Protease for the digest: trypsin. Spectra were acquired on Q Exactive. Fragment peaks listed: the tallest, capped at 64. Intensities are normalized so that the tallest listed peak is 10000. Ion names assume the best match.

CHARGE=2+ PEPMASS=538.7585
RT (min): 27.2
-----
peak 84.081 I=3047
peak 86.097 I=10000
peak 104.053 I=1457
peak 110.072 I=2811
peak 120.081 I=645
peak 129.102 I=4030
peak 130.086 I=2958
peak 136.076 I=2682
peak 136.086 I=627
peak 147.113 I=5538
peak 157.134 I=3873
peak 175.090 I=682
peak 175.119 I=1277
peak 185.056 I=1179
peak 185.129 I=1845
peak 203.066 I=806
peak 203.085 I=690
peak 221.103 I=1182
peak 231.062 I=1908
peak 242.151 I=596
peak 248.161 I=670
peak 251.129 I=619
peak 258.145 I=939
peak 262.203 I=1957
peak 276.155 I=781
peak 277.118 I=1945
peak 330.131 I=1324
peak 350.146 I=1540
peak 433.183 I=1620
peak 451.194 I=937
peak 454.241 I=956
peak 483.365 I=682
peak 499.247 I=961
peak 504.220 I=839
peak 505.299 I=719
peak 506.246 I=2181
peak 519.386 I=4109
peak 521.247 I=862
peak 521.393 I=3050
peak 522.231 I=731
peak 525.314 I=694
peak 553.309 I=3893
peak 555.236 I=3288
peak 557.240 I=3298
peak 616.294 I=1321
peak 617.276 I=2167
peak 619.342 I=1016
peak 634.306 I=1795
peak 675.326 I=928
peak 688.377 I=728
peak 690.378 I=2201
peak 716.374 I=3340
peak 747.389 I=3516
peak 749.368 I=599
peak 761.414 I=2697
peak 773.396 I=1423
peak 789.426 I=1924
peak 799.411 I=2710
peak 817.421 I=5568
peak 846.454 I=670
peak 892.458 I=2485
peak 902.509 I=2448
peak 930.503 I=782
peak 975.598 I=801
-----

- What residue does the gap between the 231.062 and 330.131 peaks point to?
  Gap of 99.069 observed, consistent with residue mass 99.068 for valine (V).

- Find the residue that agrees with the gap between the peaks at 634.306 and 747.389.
  The spacing comes out at 113.083. That corresponds to leucine or isoleucine (L/I), residue mass 113.084.

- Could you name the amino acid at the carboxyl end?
  K = lysine.

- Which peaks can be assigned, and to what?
  84.08,imm. K-NH3
86.10,imm. L/I
129.10,y1-H2O
130.09,y1-NH3
147.11,y1
203.07,a2
231.06,b2
258.15,y2-H2O
276.16,y2
330.13,b3
506.25,y4
616.29,y5-H2O
617.28,y5-NH3
634.31,y5
747.39,y6
846.45,y7

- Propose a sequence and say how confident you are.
  1) DDVIQTEEK: very strong
Likely also present: AIMAANSAVTK/2 at m/z 538.79, with b2 185.13, y2 248.16, y5 505.30, y6 619.34, y7 690.38, y8 761.41, y9 892.46